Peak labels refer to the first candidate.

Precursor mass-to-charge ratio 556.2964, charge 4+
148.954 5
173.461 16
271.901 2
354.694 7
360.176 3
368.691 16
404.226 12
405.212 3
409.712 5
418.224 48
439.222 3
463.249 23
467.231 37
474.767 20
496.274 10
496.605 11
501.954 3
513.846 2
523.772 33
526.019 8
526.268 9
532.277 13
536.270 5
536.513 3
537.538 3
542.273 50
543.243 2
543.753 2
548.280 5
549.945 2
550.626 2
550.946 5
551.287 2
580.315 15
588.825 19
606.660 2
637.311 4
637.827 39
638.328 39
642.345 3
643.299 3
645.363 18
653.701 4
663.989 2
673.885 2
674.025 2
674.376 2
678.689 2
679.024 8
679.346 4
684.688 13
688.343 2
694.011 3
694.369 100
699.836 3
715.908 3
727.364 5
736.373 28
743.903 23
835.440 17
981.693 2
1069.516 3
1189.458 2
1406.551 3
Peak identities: y3 (405.212) | y7++ (467.231) | y8++ (523.772) | y9++ (580.315) | y10++ (637.827) | y11++ (694.369) | y11+++ (463.249) | y12++ (743.903) | y12+++ (496.274) | y17+++ (684.688) | b6 (637.311) | b7 (736.373) | b7++ (368.691) | b8 (835.440) | b8++ (418.224) | b9++ (474.767) | b10++ (532.277) | b11++ (588.825) | b12++ (645.363) | b16+++ (606.660) | b7-NH3++ (360.176) | b8-NH3++ (409.712) | y12+++ isotope (496.605) | y10++ isotope (638.328)
First choice: AVQHSNVVIN(deam)LIGREWETR
Estimated probability: 99%
Modified residues: deamidation on N10; Elemental formula: C97H156N30O30; Precursor error: -1.7 ppm; Explained intensity: 72%; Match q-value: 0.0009; Protein: NADH dehydrogenase [ubiquinone] 1 alpha subcomplex subunit 9, mitochondrial (Ndufa9, Q9DC69); Taxon: Mus musculus; Neutral mass: 2221.156 Da

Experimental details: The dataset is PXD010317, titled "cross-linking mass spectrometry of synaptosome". Taxonomy: Mus musculus. The protease here was trypsin. Run on LTQ Orbitrap Elite, fragmented with CID.